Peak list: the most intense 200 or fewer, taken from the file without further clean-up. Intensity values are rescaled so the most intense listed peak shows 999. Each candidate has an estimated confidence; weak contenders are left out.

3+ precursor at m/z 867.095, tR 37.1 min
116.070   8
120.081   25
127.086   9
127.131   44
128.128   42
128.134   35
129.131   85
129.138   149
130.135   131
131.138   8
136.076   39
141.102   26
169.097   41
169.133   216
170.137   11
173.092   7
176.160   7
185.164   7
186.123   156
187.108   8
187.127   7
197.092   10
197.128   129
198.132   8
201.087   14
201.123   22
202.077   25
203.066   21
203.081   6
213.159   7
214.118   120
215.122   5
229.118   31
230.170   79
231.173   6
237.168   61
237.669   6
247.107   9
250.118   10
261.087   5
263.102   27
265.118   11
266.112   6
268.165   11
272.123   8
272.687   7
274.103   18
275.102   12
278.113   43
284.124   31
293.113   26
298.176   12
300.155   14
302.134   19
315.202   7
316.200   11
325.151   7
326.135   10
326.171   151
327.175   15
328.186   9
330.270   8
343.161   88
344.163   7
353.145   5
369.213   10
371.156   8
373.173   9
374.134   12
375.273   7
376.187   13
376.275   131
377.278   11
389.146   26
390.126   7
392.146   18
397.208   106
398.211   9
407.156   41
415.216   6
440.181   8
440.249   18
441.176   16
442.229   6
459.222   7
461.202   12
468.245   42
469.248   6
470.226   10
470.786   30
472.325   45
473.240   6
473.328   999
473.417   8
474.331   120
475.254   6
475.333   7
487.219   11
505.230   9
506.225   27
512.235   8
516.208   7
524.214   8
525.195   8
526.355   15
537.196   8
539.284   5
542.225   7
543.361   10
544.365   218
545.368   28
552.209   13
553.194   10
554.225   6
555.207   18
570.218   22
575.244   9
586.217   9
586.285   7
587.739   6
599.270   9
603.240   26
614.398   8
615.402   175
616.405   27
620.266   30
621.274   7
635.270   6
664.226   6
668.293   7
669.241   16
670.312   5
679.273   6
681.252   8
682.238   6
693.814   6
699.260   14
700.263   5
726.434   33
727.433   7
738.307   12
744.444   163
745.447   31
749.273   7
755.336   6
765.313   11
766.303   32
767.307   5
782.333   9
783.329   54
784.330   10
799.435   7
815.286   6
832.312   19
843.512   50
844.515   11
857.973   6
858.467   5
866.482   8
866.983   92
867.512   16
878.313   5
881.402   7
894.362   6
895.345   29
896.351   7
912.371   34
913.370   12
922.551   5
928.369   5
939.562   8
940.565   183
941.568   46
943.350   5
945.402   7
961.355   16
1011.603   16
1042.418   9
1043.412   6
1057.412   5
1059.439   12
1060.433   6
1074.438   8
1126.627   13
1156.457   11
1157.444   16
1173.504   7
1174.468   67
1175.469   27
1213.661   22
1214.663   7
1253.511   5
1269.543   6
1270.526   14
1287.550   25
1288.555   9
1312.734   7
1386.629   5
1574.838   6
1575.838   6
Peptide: NVEYNYEFDIVSDAPVEAAPK(tmt)
How sure: high, 99%
Formula: C115[13C]4H176N25[15N]O39; Bond coverage: 19 of 20; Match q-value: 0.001; From protein: Large ribosomal subunit protein bL9 (rplI, A0A411DL22); Residues: 136-156; Order not shown by the fragments: N1-V2
Fragment matches: 376.275 is y1, 473.328 is y2, 237.168 is y2 2+, 544.365 is y3, 272.687 is y3 2+, 615.402 is y4, 744.444 is y5, 843.512 is y6, 940.565 is y7, 470.786 is y7 2+, 1011.603 is y8, 1126.627 is y9, 1213.661 is y10, 1312.734 is y11, 214.118 is b2, 343.161 is b3, 506.225 is b4, 620.266 is b5, 783.329 is b6, 912.371 is b7, 1059.439 is b8, 1174.468 is b9, 1287.550 is b10, 1386.629 is b11, 526.355 is y3-H2O, 726.434 is y5-H2O, 922.551 is y7-H2O, 197.092 is b2-NH3, 325.151 is b3-H2O, 326.135 is b3-NH3, 603.240 is b5-NH3, 765.313 is b6-H2O, 766.303 is b6-NH3, 894.362 is b7-H2O, 895.345 is b7-NH3, 1042.418 is b8-NH3, 1156.457 is b9-H2O, 1157.444 is b9-NH3, 1269.543 is b10-H2O, 1270.526 is b10-NH3, 186.123 is a2, 755.336 is a6, 141.102 is AP-CO internal, 169.097 is AP internal, 169.133 is PV-CO internal, 173.092 is EA-CO internal, 185.164 is IV-CO internal, 187.108 is VS internal, 197.128 is PV internal, 201.087 is EA internal, 201.123 is VE-CO internal, 203.066 is SD internal, 213.159 is IV internal, 229.118 is VE internal, 250.118 is YN-CO internal, 263.102 is FD internal, 265.118 is EY-CO internal, 268.165 is APV internal, 272.123 is EAA internal, 274.103 is SDA internal, 275.102 is EY-H2O internal, 278.113 is YN internal, 284.124 is DAP internal, 293.113 is EY internal, 300.155 is VEA internal, 302.134 is VSD internal, 326.171 is PVE internal, 328.186 is DIV internal, 371.156 is SDAP internal, 373.173 is VSDA internal, 374.134 is EFD-H2O internal, 376.187 is FDI internal, 389.146 is EYN-H2O internal, 392.146 is EFD internal, 397.208 is APVE internal, 407.156 is EYN internal, 415.216 is DIVS internal, 440.181 is YEF internal, 441.176 is YNY internal, 468.245 is PVEAA internal, 475.254 is FDIV internal, 505.230 is EFDI internal, 554.225 is NYEF internal, 555.207 is YEFD internal, 570.218 is EYNY internal, 120.081 is immonium F, 136.076 is immonium Y, 230.170 is cleaved tag, 127.131 is tag reporter, 128.128 is tag reporter, 128.134 is tag reporter, 129.131 is tag reporter, 129.138 is tag reporter, 130.135 is tag reporter, 131.138 is tag reporter, 170.137 is PV-CO internal 13C, 187.127 is a2 13C, 198.132 is PV internal 13C, 215.122 is b2 13C, 231.173 is cleaved tag 13C, 237.669 is y2 2+ 13C, 327.175 is PVE internal 13C, 344.163 is b3 13C, 377.278 is y1 13C, 398.211 is APVE internal 13C, 469.248 is PVEAA internal 13C, 474.331 is y2 13C, 475.333 is y2 13C2, 545.368 is y3 13C, 616.405 is y4 13C, 621.274 is b5 13C, 727.433 is y5-H2O 13C, 745.447 is y5 13C, 767.307 is b6-NH3 13C, 784.330 is b6 13C, 844.515 is y6 13C, 896.351 is b7-NH3 13C, 913.370 is b7 13C, 941.568 is y7 13C, 1060.433 is b8 13C, 1175.469 is b9 13C, 1214.663 is y10 13C, 1288.555 is b10 13C

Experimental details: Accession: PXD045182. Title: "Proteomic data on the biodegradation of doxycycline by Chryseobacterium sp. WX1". Organism(s): Chryseobacterium sp. P567. Sample details: strain: WX1; material: cells; time: 24 h; medium: doxycycline degradation medium. Proteolysis: trypsin. Instrument: Orbitrap Exploris 480, HCD.